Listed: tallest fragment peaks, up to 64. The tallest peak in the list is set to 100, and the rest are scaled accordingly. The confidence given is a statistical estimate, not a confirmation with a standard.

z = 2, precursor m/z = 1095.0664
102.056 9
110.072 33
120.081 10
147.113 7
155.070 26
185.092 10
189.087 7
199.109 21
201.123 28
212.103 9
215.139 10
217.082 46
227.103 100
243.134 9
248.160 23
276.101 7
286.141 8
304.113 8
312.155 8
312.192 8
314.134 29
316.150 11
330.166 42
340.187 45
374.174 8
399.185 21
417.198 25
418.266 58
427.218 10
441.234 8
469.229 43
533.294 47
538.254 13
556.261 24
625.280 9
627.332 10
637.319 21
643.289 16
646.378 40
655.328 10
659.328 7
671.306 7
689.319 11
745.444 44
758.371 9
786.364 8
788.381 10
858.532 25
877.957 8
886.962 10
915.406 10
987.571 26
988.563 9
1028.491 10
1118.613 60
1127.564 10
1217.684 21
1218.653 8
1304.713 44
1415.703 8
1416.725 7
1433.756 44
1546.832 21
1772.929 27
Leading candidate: TDLSPEIESVMEIVIDGLTK, near certain
Modifications: none; Molecular formula: C95H161N21O35S; Theoretical neutral mass: 2188.1185 Da; Mass error: -0.1 ppm; Explained intensity: 79%; Backbone bonds with an ion: 16 of 19; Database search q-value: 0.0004; Protein match: Formylmethanofuran--tetrahydromethanopterin formyltransferase (ffsA, A0AA91DFW8); Residues: 232-251; Measured neutral mass: 2188.118 Da; Order taken from the database: T1-D2, P5-E6, G17-L18
Assignments:
102.056 → Imm-E
147.113 → y1
185.092 → SP internal
189.087 → a2
199.109 → PE-CO internal
201.123 → LS internal
215.139 → LT internal
217.082 → b2
227.103 → PE internal
243.134 → EI internal
248.160 → y2
286.141 → IDG internal
312.155 → b3-H2O
314.134 → SPE internal
316.150 → DLS internal
330.166 → b3
340.187 → PEI internal
374.174 → MEI internal
399.185 → b4-H2O
417.198 → b4
418.266 → y4
427.218 → LSPE internal
469.229 → PEIE internal
533.294 → y5
556.261 → PEIES internal
625.280 → b6-H2O
643.289 → b6
646.378 → y6
655.328 → PEIESV internal
745.444 → y7
858.532 → y8
987.571 → y9
1118.613 → y10
1217.684 → y11
1304.713 → y12
1416.725 → y13-NH3
1433.756 → y13
1546.832 → y14
1772.929 → y16

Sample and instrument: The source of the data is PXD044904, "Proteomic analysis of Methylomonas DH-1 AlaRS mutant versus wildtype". The sample was taken from Methylomonas sp. The study asks why a single-point mutation (L219M) in alanyl-tRNA synthetase raises lactate tolerance in the methanotroph Methylomonas sp. DH-1. Whole-cell proteomes of strains carrying wild-type AlaRS or AlaRS L219M were compared under normal growth and lactate stress. The peptides result from digestion with trypsin. The instrument in this experiment was Q Exactive Plus; ions were fragmented by HCD.